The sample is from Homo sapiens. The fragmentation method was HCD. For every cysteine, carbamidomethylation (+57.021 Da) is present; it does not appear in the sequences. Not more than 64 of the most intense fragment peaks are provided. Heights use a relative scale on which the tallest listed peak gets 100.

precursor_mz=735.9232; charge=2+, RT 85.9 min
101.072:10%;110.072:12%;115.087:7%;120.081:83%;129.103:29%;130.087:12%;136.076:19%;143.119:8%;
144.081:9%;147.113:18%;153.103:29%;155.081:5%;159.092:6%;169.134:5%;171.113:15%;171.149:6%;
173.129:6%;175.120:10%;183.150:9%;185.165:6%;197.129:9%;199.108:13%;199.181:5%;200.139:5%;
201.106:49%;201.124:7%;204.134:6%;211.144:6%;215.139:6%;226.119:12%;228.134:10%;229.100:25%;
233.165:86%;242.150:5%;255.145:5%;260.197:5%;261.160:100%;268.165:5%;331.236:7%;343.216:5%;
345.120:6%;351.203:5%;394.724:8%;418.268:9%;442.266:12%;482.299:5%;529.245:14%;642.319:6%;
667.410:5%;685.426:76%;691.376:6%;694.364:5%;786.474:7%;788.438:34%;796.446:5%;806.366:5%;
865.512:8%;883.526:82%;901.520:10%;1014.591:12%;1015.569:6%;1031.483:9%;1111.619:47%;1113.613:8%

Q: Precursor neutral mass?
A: 1469.832 Da, where the mass equals 2 times (m/z − 1.00728).

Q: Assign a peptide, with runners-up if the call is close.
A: FLVPMPTPGLTLGK [0.99]

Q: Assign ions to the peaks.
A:
120.081 → immonium F
129.103 → y1-H2O
130.087 → y1-NH3
143.119 → internal-GL-CO
147.113 → y1
155.081 → internal-PG
169.134 → internal-VP-CO
171.113 → internal-GL
197.129 → internal-VP
199.108 → internal-PT
201.106 → internal-PM-CO
204.134 → y2
215.139 → internal-LT
229.100 → internal-PM
233.165 → a2
261.160 → b2
268.165 → internal-PGL
343.216 → y7^2
418.268 → y4
442.266 → y9^2
482.299 → internal-PGLTL
667.410 → y7-H2O
685.426 → y7
786.474 → y8
865.512 → y9-H2O
883.526 → y9
1111.619 → y11